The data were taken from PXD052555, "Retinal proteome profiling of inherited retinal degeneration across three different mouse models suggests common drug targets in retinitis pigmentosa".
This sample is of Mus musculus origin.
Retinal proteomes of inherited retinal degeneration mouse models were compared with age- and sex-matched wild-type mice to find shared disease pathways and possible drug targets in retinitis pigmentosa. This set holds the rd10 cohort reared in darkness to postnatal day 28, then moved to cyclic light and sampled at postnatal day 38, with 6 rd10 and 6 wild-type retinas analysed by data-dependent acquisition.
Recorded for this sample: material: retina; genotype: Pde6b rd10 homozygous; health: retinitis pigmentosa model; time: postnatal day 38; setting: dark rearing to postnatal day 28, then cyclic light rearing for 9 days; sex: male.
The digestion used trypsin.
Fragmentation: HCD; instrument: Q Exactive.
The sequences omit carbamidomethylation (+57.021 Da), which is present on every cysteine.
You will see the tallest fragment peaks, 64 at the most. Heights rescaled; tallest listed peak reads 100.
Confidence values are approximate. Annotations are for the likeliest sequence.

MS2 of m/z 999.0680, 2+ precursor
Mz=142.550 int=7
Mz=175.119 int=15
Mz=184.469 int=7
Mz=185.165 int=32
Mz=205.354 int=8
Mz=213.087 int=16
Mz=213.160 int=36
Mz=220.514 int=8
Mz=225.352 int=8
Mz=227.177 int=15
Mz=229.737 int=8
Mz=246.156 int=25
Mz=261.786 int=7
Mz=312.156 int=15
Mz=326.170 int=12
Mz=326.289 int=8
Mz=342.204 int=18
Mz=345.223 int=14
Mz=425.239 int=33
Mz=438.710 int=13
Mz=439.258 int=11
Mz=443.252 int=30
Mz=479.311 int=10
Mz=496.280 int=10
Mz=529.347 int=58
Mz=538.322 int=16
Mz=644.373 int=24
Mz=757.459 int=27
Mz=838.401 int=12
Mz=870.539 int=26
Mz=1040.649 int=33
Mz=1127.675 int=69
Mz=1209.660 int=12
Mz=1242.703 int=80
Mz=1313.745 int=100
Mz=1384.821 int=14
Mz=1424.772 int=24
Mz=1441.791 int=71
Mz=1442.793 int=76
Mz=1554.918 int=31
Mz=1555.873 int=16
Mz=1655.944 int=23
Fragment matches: 175.119 is y1, 246.156 is y2, 345.223 is y3, 529.347 is y5, 644.373 is y6, 757.459 is y7, 870.539 is y8, 1040.649 is y10, 1127.675 is y11, 1242.703 is y12, 1313.745 is y13, 1441.791 is y14, 1655.944 is y16, 213.160 is b2, 342.204 is b3, 443.252 is b4, 1424.772 is y14-NH3, 425.239 is b4-H2O, 538.322 is b5-H2O, 185.165 is a2, 227.177 is LL internal, 1442.793 is y14 iso1
Likeliest peptide: LVETLQADSGLLLDALVAR
Certainty: very strong
Molecular formula: C88H153N23O29 | Matched intensity: 78% | Bond coverage: 15 of 18 | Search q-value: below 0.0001 | Organism: Mus musculus | Measured neutral mass: 1996.121 Da